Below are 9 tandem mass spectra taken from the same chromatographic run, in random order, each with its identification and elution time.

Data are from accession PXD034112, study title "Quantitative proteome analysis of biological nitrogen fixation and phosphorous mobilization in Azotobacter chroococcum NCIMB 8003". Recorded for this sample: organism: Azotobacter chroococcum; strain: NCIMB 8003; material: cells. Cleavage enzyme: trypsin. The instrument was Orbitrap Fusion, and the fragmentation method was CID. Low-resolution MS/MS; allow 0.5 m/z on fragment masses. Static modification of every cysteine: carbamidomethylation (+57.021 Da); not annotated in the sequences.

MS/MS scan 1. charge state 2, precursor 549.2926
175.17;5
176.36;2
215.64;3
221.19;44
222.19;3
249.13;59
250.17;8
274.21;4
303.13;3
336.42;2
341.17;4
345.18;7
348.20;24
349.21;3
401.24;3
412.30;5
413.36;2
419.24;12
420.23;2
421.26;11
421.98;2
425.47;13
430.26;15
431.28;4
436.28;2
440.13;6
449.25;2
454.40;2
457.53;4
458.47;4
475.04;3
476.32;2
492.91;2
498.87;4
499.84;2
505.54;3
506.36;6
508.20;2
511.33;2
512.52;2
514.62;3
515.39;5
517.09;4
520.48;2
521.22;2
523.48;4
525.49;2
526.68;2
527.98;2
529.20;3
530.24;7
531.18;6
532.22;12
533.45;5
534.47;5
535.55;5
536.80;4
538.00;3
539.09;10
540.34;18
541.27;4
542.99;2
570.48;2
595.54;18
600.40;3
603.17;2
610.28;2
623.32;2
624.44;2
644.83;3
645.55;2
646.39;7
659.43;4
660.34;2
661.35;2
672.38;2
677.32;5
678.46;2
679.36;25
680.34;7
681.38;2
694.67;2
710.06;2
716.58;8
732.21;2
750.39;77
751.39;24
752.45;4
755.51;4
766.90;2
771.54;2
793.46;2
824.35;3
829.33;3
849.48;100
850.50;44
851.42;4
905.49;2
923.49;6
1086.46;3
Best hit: TFVAEEFVR, near certain, 99%
Ion assignments:
y7	849.48
y6	750.39
b2	249.13
a2	221.19
y7 M+1	850.50
y5	679.36
y6 M+1	751.39
b3	348.20
parent-H2O^2	540.34
y7^2	425.47
b4	419.24
y4-H2O	532.22
y3	421.26
y5 M+1	680.34
b5-H2O	530.24
b8	923.49
y1	175.17
b6	677.32
y2	274.21
b7	824.35
b4-H2O	401.24
b8-H2O	905.49
b6 M+1	678.46
b4 M+1	420.23
Elution time: 55.3 minutes

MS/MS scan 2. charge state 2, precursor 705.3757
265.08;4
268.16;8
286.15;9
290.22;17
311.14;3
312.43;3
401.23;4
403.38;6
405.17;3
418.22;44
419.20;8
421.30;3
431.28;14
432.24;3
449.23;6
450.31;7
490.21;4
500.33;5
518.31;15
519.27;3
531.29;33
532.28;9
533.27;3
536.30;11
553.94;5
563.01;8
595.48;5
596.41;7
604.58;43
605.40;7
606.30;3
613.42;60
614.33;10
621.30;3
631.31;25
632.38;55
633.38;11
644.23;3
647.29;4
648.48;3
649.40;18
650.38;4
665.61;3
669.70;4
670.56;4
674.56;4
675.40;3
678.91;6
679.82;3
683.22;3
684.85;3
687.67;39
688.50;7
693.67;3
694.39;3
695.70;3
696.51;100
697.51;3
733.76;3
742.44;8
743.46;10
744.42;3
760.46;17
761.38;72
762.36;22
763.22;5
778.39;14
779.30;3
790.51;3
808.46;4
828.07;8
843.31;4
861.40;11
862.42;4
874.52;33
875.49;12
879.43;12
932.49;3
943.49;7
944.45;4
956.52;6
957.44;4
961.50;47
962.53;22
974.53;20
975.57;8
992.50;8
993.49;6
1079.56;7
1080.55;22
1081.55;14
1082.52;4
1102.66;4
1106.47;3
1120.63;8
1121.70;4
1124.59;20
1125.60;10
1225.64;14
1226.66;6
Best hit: ALTYSLETLQDR, near certain, 99%
Ion assignments:
parent-H2O^2	696.51
y6	761.38
y10^2	613.42
y5	632.38
y8	961.50
y3	418.22
y10-H2O^2	604.58
y4	531.29
y7	874.52
b6-H2O	631.31
y6 M+1	762.36
y8 M+1	962.53
b9-H2O	974.53
y9	1124.59
b6	649.40
b7-H2O	760.46
y2	290.22
b5-H2O	518.31
b7	778.39
b4-H2O	431.28
y10	1225.64
y7 M+1	875.49
b8	879.43
y5 M+1	633.38
b8-H2O	861.40
b5	536.30
y6-H2O	743.46
y9 M+1	1125.60
b3	286.15
y4 M+1	532.28
y3 M+1	419.20
b9-H2O M+1	975.57
b10	1120.63
b9	992.50
b3-H2O	268.16
y8-H2O	943.49
b9 M+1	993.49
y10 M+1	1226.66
b4	449.23
b6 M+1	650.38
y3-NH3	401.23
b10-H2O	1102.66
b10 M+1	1121.70
b8-H2O M+1	862.42
b5-H2O M+1	519.27
b7 M+1	779.30
b4-H2O M+1	432.24
a4	421.30
Elution time: 57.3 minutes

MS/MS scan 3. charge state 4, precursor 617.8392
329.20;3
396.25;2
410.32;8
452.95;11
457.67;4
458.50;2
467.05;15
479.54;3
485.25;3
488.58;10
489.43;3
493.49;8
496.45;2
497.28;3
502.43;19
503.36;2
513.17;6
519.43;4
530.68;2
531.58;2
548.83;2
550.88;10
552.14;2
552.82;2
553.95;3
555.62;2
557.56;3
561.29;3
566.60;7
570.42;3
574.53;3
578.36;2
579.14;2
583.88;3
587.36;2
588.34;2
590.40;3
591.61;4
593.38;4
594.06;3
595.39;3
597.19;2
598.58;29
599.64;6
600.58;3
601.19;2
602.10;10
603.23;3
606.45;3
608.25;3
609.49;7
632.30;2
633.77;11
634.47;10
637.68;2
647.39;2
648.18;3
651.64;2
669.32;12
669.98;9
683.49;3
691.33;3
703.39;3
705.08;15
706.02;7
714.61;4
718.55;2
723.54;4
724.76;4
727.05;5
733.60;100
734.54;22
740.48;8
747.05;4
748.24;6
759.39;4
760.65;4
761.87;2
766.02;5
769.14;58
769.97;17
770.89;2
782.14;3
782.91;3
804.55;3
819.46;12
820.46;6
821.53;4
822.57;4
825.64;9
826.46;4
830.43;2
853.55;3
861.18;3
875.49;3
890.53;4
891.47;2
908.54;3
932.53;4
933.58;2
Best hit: TAKYGGLGALAGAAAGALIDHDNRGK, near certain, 99%
Ion assignments:
y15^2	733.60
y16^2	769.14
y11^2	598.58
b11^2	502.43
y14^2	705.08
b10^2	467.05
b9	819.46
y13^2 or y22^3	669.32
y12^2	633.77
y17^3	550.88
b14^2	602.10
y17^2	825.64
b9 M+1	820.46
b10	932.53
b7	691.33
b10 M+1	933.58
b6	578.36
Elution time: 57.6 minutes

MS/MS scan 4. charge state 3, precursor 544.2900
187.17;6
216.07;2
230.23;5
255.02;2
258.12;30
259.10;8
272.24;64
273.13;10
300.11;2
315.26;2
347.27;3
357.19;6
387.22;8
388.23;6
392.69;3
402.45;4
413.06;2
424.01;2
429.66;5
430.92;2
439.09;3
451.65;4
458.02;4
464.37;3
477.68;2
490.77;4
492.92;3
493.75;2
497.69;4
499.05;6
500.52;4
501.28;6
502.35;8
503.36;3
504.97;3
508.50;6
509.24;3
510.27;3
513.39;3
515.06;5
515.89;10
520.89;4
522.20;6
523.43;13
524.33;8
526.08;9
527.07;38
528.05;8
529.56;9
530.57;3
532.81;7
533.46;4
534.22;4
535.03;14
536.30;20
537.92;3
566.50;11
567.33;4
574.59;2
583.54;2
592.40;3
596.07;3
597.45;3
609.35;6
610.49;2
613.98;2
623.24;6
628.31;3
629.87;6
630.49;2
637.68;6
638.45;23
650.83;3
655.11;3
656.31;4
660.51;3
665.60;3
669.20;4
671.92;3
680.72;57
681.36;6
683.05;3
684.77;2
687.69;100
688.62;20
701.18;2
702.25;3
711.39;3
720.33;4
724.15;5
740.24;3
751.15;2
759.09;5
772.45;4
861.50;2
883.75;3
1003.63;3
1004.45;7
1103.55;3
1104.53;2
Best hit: AWVDEVFRQIDPR, near certain, 99%
Ion assignments:
y11^2	687.69
y2	272.24
b11^2	680.72
b2	258.12
b9^2	566.50
y8^2	515.89
y3	387.22
b3	357.19
b8	1003.63
y5	628.31
Elution time: 72.1 minutes

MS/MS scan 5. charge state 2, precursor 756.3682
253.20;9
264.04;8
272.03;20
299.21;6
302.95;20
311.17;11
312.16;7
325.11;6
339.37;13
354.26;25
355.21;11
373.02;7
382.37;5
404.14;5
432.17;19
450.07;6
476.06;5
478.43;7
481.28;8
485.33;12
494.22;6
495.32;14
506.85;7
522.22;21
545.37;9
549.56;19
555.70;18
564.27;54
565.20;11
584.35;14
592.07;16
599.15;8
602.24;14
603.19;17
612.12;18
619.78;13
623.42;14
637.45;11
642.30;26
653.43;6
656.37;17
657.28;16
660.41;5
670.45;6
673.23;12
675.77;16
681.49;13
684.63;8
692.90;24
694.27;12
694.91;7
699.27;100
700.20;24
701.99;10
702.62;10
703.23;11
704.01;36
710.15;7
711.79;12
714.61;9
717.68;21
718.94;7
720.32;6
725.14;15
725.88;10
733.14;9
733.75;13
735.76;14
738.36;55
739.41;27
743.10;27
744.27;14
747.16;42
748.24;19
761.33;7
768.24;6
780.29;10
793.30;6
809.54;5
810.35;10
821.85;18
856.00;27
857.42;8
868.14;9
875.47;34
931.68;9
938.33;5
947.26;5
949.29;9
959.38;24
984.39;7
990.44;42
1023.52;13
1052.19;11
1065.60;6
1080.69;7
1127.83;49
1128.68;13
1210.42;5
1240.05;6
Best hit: AEALHDDSQIEQR, near certain, 99%
Ion assignments:
y9^2	564.27
y9	1127.83
parent-H2O^2	747.16
y8	990.44
y7	875.47
b5	522.22
y2	302.95
b3	272.03
y3	432.17
y11^2 or y5-NH3	656.37
y9 M+1	1128.68
y5	673.23
b6	637.45
y4	545.37
b9-H2O	949.29
a5	494.22
Elution time: 27.0 minutes

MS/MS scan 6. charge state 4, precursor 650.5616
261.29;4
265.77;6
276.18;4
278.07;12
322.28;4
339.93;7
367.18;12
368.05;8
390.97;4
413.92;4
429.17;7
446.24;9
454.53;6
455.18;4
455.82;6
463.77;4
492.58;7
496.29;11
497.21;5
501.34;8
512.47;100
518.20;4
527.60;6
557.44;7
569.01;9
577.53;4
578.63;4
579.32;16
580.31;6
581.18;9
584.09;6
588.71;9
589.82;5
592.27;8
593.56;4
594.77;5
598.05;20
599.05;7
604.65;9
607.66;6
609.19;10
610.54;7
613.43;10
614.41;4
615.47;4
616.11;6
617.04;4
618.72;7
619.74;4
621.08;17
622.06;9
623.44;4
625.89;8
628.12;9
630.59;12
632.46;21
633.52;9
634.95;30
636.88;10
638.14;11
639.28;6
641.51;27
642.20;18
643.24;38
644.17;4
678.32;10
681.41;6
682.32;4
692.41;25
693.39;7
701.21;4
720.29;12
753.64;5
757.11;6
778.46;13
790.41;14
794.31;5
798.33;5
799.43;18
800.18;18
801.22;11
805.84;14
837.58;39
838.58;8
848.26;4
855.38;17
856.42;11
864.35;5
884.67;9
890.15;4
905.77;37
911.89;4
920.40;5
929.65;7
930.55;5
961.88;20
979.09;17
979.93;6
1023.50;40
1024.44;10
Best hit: GKQQHVTM(+15.99)PARDVDDDFFEYGK, near certain, 99%
Ion assignments:
b9^2	512.47
b9	1023.50
y14^2	837.58
y5	643.24
b16^2	905.77
y16^2	961.88
b17^2	979.09
b5	579.32
y6	790.41
y18^3	720.29
y3	367.18
y4	496.29
b6	678.32
b9 M+1	1024.44
b11^2	625.89
b5 M+1	580.31
y4 M+1	497.21
y5 M+1	644.17
Elution time: 41.1 minutes

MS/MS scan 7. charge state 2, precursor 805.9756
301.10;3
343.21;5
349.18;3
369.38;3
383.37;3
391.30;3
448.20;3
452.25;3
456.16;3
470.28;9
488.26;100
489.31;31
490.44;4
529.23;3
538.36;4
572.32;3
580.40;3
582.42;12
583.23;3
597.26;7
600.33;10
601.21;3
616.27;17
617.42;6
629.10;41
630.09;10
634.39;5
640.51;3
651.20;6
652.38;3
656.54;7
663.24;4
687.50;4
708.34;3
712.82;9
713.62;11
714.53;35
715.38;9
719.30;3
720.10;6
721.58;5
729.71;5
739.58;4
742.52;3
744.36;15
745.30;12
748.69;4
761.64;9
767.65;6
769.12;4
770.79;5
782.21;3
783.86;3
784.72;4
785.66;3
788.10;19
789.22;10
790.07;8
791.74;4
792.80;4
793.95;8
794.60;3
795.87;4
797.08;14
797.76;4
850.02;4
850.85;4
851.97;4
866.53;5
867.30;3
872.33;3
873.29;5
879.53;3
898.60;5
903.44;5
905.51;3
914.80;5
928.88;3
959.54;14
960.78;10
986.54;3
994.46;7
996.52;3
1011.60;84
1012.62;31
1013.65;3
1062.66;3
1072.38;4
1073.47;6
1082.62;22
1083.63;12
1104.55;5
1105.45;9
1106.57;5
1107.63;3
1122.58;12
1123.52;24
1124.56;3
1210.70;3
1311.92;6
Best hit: SVITQAPSLPSQVKR, near certain, 98%
Ion assignments:
y9	1011.60
y6	714.53
y9 M+1	1012.62
y10	1082.62
parent-H2O^2	797.08
y10 M+1	1083.63
b6-H2O	582.42
b6	600.33
y13^2	712.82
y6 M+1	715.38
y11	1210.70
b6 M+1	601.21
b9-H2O	879.53
a6	572.32
b5	529.23
b4-H2O	383.37
Elution time: 42.6 minutes

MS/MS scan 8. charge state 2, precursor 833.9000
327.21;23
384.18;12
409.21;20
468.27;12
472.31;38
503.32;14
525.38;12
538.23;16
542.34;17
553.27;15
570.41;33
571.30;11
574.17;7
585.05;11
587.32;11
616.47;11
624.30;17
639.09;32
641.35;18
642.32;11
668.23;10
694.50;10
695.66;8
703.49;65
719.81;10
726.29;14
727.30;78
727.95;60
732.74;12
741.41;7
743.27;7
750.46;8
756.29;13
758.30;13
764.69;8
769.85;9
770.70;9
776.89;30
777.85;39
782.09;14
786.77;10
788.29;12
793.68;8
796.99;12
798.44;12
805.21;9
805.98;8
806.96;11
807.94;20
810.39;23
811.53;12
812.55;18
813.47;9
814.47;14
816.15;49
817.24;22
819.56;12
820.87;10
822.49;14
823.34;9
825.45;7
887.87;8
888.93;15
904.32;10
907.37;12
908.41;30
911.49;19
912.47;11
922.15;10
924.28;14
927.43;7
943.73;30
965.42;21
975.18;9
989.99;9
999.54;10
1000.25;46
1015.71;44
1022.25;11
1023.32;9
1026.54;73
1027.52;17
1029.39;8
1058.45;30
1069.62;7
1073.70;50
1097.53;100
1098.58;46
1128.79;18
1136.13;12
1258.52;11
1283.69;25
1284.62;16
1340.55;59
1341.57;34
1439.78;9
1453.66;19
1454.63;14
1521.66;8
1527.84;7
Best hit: NVLGWADANSTEFDK, near certain, 99%
Ion assignments:
y10	1097.53
y13^2	727.30
y9	1026.54
y12	1340.55
y10 M+1	1098.58
y12 M+1	1341.57
b5	570.41
y5	639.09
y14^2	776.89
y11	1283.69
b3	327.21
b8-NH3	810.39
y3	409.21
y8	911.49
y13	1453.66
b6	641.35
y9 M+1	1027.52
a5	542.34
b6-NH3	624.30
y4	538.23
y11 M+1	1284.62
b5-NH3	553.27
y13 M+1	1454.63
y6	726.29
b7	756.29
b8-NH3 M+1	811.53
b4	384.18
y8 M+1	912.47
b5 M+1	571.30
b12	1258.52
Elution time: 63.0 minutes

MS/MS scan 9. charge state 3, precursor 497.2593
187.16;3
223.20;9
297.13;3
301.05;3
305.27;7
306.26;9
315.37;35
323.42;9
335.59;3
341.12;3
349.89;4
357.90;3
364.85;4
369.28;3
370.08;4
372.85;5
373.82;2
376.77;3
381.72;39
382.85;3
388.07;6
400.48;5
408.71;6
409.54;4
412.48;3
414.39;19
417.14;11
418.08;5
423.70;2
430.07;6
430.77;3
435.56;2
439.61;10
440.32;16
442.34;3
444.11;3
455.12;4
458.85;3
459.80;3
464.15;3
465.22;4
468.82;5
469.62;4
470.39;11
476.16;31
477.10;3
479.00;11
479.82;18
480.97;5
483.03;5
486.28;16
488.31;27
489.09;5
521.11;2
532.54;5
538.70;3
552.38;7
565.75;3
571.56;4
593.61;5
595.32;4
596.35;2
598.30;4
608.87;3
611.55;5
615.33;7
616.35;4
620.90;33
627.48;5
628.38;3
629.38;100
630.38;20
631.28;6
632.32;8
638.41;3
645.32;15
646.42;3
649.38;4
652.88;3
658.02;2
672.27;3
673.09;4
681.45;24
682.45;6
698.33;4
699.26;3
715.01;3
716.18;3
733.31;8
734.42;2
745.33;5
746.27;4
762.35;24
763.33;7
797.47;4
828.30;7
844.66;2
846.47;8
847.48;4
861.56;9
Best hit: KGDLSNM(+15.99)VPDGKGR, near certain, 99%
Ion assignments:
y6	629.38
b7^2	381.72
y6^2	315.37
b12-H2O^2	620.90
y13^2	681.45
b7	762.35
y6 M+1	630.38
b4	414.39
b9^2	479.82
y9-H2O^2	486.28
y4	417.14
b13^3	439.61
b8	861.56
b6	615.33
b7 M+1	763.33
Elution time: 22.4 minutes